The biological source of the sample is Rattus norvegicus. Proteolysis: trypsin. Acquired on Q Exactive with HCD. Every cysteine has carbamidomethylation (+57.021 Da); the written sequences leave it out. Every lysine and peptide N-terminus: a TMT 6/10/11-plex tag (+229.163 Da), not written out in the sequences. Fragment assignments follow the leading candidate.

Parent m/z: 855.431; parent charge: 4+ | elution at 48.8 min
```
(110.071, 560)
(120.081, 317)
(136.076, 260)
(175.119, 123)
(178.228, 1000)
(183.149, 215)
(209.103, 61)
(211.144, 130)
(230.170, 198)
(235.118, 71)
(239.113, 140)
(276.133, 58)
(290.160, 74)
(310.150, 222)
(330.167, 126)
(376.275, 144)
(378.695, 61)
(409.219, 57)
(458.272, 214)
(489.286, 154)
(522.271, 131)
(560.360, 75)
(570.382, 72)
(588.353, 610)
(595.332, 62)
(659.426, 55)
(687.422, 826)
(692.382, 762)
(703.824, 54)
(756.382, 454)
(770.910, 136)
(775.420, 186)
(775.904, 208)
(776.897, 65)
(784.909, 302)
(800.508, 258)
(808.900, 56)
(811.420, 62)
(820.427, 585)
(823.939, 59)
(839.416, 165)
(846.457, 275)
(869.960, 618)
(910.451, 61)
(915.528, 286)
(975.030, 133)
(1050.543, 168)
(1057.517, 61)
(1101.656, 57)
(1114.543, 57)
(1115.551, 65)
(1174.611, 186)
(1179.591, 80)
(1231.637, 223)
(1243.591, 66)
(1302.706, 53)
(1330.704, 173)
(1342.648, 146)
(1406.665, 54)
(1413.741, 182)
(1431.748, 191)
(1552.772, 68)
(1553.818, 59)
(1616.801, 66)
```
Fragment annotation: y_1+ +R 175.119, y_4+ +SIM[+15.9949] 522.271, y_5++ +H 330.167, y_6+ +P 756.382, y_6++ 378.695, b_3+ +TTG 489.286, b_4+ +V 588.353, b_5+ +V 687.422, b_6+ +L 800.508, b_7+ +D 915.528, b_10+ +SGD 1174.611, b_11+ +G 1231.637, b_12+ +V 1330.704, b_13+ +T 1431.748, b_14++ +H 784.909, b_15++ +A 820.427, b_16++ +V 869.960, b_18++ +PI 975.030, y_4-CH4SO+ 458.272, y_5-CH4SO+ 595.332, y_6-CH4SO+ 692.382, y_7-CH4SO+ 839.416, y_8-CH4SO+ 910.451, y_9-CH4SO+ 1057.517, y_20-NH3++ 1114.543, y_23-H2O++ 1243.591, b_13-H2O+ 1413.741, b_14-H2O++ 775.904, b_15-H2O++ 811.420, a_4+ 560.360, a_5+ 659.426, a_12+ 1302.706, int PI-CO 183.149, int HA 209.103, int PI 211.144, int PH 235.118, int TH 239.113, int GFA 276.133, int THA 310.150, int VTHA 409.219, Imm-H 110.071, Imm-F 120.081, Imm-Y 136.076, whole tag 230.170
Best match: TTGVVLDSGDGVTHAVPIYEGFAM[+15.9949]PHSIM[+15.9949]R
ID confidence: very high, 99%
Could also be: none
Formula: C147[13C]4H237N38[15N]O47S2 | Monoisotopic mass: 3417.6900 Da | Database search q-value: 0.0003 | Precursor neutral mass: 3417.695 Da